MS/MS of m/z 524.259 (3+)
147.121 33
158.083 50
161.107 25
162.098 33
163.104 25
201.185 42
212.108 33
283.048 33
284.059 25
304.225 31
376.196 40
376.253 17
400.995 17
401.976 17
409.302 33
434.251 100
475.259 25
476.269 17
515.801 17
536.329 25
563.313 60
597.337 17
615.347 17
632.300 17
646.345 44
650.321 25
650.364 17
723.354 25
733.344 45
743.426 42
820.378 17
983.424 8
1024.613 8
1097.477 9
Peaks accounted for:
- 376.196: y3
- 475.259: y4
- 733.344: y7
- 820.378: y8
- 434.251: b1
- 650.321: b3
Call: (+304.21)-EESTSSGNVSNR [good, 90%]
Explained intensity: 25%
Cleavages seen: 6 of 11
Species: Homo sapiens

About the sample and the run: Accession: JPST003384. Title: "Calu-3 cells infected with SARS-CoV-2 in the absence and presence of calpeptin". Taxon: Homo sapiens. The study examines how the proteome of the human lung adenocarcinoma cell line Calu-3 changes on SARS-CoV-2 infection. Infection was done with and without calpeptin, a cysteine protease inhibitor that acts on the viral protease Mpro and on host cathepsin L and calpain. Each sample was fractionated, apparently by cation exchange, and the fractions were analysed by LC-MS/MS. Conditions of this sample: strain: Calu-3; material: cells. Enzyme used for proteolysis: trypsin. The measurements were made on TripleTOF 5600.